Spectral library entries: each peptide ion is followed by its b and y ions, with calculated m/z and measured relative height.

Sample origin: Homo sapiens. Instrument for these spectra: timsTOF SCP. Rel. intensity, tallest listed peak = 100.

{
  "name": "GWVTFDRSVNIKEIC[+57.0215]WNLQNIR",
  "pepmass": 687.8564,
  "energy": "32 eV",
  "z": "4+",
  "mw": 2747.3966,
  "msms": [[244.108,100,"b2"],[288.203,47,"y2"],[322.198,39,"y5++"],[343.176,35,"b3"],[402.246,37,"y3"],[444.224,28,"b4"],[530.305,92,"y4"],[552.274,68,"y8++"],[608.816,14,"y9++"],[643.389,37,"y5"],[706.320,16,"b6"],[737.385,54,"y11++"],[757.432,81,"y6"],[766.896,67,"b13++"],[793.927,31,"y12++"],[903.454,44,"b15++"],[943.511,23,"y7"],[1103.542,14,"y8"],[1216.625,24,"y9"]]
}

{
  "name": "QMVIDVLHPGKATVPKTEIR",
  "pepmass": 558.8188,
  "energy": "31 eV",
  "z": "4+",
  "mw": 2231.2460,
  "msms": [[288.203,68,"y2"],[323.698,75,"y5++"],[359.175,38,"b3"],[372.224,100,"y6++"],[472.282,58,"y8++"],[507.801,44,"y9++"],[518.293,50,"y4"],[645.355,37,"b12++"],[646.388,68,"y5"],[648.885,55,"y12++"],[743.441,33,"y6"],[823.491,23,"y15++"],[842.509,36,"y7"],[937.547,42,"y17++"],[943.557,36,"y8"],[1014.594,30,"y9"],[1296.763,38,"y12"]]
}

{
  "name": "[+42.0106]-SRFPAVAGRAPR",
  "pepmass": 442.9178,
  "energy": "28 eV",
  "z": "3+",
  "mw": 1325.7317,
  "msms": [[286.151,30,"b2"],[399.241,58,"y8++"],[414.722,20,"b8++"],[433.219,74,"b3"],[447.767,100,"y9++"],[492.772,70,"b9++"],[521.301,53,"y10++"],[556.331,10,"y5"],[601.309,63,"b5"],[726.437,53,"y7"]]
}

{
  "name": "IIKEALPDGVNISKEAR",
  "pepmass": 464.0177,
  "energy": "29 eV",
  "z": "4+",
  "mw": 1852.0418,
  "msms": [[352.208,51,"y6++"],[355.270,43,"b3"],[375.199,26,"y3"],[383.247,41,"b7++"],[409.230,69,"y7++"],[484.313,25,"b4"],[487.275,48,"y9++"],[503.294,48,"y4"],[544.788,56,"y10++"],[555.350,53,"b5"],[590.326,100,"y5"],[593.315,49,"y11++"],[649.857,38,"y12++"],[668.434,9,"b6"],[685.375,15,"y13++"],[703.410,33,"y6"],[749.897,27,"y14++"],[817.453,53,"y7"],[916.521,43,"y8"],[973.543,23,"y9"],[1088.569,40,"y10"]]
}

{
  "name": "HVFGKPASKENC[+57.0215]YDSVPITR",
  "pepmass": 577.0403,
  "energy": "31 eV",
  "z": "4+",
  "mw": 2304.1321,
  "msms": [[237.135,11,"b2"],[243.655,16,"y4++"],[276.167,12,"y2"],[285.163,2,"b5++"],[293.190,4,"y5++"],[333.690,17,"b6++"],[369.208,11,"b7++"],[384.203,9,"b3"],[389.251,14,"y3"],[441.224,6,"b4"],[486.303,100,"y4"],[541.293,6,"b10++"],[569.319,14,"b5"],[585.372,14,"y5"],[598.315,12,"b11++"],[612.788,10,"y10++"],[666.372,13,"b6"],[672.404,9,"y6"],[678.330,11,"b12++"],[737.409,8,"b7"],[784.872,6,"y13++"],[787.431,21,"y7"],[817.375,13,"b14++"],[824.441,12,"b8"],[860.891,8,"b15++"],[868.917,12,"y15++"],[910.425,5,"b16++"],[950.494,5,"y8"],[961.475,6,"y17++"],[1081.579,9,"b10"],[1110.525,6,"y9"]]
}

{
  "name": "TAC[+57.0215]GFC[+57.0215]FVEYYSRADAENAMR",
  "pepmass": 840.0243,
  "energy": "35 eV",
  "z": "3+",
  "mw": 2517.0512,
  "msms": [[333.123,44,"b3"],[390.144,44,"b4"],[517.246,61,"y9++"],[537.213,78,"b5"],[560.762,54,"y10++"],[620.282,29,"y5"],[642.294,44,"y11++"],[691.319,51,"y6"],[697.243,39,"b6"],[723.825,100,"y12++"],[788.346,78,"y13++"],[806.346,42,"y7"],[837.881,9,"y14++"],[844.312,29,"b7"],[877.383,39,"y8"],[911.415,89,"y15++"],[991.430,61,"y16++"],[1033.484,35,"y9"],[1064.964,32,"y17++"],[1093.475,79,"y18++"],[1173.490,43,"y19++"]]
}

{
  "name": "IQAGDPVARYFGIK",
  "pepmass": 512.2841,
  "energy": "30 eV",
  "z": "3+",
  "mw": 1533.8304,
  "msms": [[242.150,54,"b2"],[317.218,46,"y3"],[427.748,53,"y7++"],[464.287,13,"y4"],[525.808,100,"y9++"],[536.283,27,"b10++"],[583.322,35,"y10++"],[611.833,17,"y11++"],[627.350,30,"y5"],[647.351,43,"y12++"],[711.380,65,"y13++"],[783.451,31,"y6"],[854.488,31,"y7"],[953.557,25,"y8"],[1050.609,15,"y9"]]
}

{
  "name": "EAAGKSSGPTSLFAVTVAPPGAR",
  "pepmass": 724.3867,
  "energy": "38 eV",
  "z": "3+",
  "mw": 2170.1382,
  "msms": [[200.619,6,"y4++"],[201.087,2,"b2"],[249.145,8,"y5++"],[272.124,3,"b3"],[303.178,3,"y3"],[329.146,1,"b4"],[384.722,8,"y8++"],[393.193,4,"b9++"],[400.230,16,"y4"],[443.717,5,"b10++"],[457.241,8,"b5"],[487.233,10,"b11++"],[497.283,100,"y5"],[543.309,5,"y11++"],[543.775,14,"b12++"],[544.273,8,"b6"],[568.320,65,"y6"],[617.309,13,"b13++"],[631.305,6,"b7"],[643.367,5,"y13++"],[652.828,11,"b14++"],[667.389,41,"y7"],[688.326,10,"b8"],[693.891,4,"y14++"],[702.362,4,"b15++"],[742.417,6,"y15++"],[752.886,4,"b16++"],[768.436,25,"y8"],[770.928,2,"y16++"],[785.379,3,"b9"],[837.938,5,"b18++"],[867.505,29,"y9"],[886.427,4,"b10"],[886.465,2,"b19++"],[938.542,12,"y10"],[950.518,3,"y20++"],[963.502,4,"b21++"],[973.458,12,"b11"],[1085.610,3,"y11"],[1086.543,6,"b12"],[1233.611,3,"b13"],[1304.648,4,"b14"]]
}

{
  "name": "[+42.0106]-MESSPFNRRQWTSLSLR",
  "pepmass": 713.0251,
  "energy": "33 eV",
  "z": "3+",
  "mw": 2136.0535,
  "msms": [[303.101,62,"b2"],[488.319,28,"y4"],[574.269,64,"b9++"],[575.351,47,"y5"],[638.299,95,"b10++"],[731.338,100,"b11++"],[781.862,23,"b12++"],[782.429,53,"y12++"],[862.478,36,"y7"],[917.987,53,"y15++"],[925.436,33,"b15++"],[981.978,95,"b16++"],[990.537,24,"y8"],[991.430,17,"b8"]]
}

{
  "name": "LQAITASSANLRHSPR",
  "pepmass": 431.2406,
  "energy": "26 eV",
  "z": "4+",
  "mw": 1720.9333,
  "msms": [[242.150,64,"b2"],[313.187,76,"b3"],[359.204,49,"y3"],[383.228,50,"y6++"],[475.768,100,"y8++"],[496.263,31,"y4"],[519.284,61,"y9++"],[527.319,75,"b5"],[562.800,74,"y10++"],[598.318,77,"y11++"],[598.356,43,"b6"],[648.842,67,"y12++"],[652.364,59,"y5"],[765.448,64,"y6"]]
}

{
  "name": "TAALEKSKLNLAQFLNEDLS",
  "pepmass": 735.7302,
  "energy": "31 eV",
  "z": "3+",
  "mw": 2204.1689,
  "msms": [[244.129,50,"b3"],[334.161,33,"y3"],[463.203,81,"y4"],[486.256,33,"b5"],[528.806,64,"b10++"],[577.246,36,"y5"],[614.351,25,"b6"],[620.867,95,"b12++"],[684.896,61,"b13++"],[701.383,51,"b7"],[752.904,80,"y13++"],[758.430,95,"b14++"],[814.972,61,"b15++"],[829.478,40,"b8"],[837.399,48,"y7"],[871.994,67,"b16++"],[936.515,60,"b17++"],[994.028,100,"b18++"],[1050.570,25,"b19++"]]
}

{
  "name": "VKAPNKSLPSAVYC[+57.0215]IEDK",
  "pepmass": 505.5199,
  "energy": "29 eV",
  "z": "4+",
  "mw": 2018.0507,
  "msms": [[262.140,56,"y2"],[299.208,49,"b3"],[391.182,77,"y3"],[414.184,100,"y6++"],[419.761,47,"b8++"],[463.718,48,"y7++"],[504.266,47,"y4"],[510.303,6,"b5"],[547.322,49,"b11++"],[664.297,39,"y5"],[827.360,14,"y6"],[926.429,7,"y7"]]
}

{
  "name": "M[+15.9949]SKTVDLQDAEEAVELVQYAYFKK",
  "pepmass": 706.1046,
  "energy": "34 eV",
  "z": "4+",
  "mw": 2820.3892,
  "msms": [[293.173,34,"y4++"],[339.660,67,"b6++"],[363.170,62,"b3"],[396.202,78,"b7++"],[410.224,67,"y6++"],[422.276,47,"y3"],[460.231,64,"b8++"],[464.217,60,"b4"],[517.745,29,"b9++"],[563.286,38,"b5"],[585.340,39,"y4"],[617.785,50,"b11++"],[644.850,65,"y10++"],[656.377,70,"y5"],[678.313,100,"b6"],[682.306,10,"b12++"],[694.385,51,"y11++"],[729.903,45,"y12++"],[767.359,50,"b14++"],[791.397,38,"b7"],[819.440,41,"y6"],[858.946,51,"y14++"],[894.464,68,"y15++"],[947.499,36,"y7"],[951.978,55,"y16++"],[1034.482,35,"b9"],[1046.567,49,"y8"],[1072.549,30,"y18++"],[1387.762,22,"y11"]]
}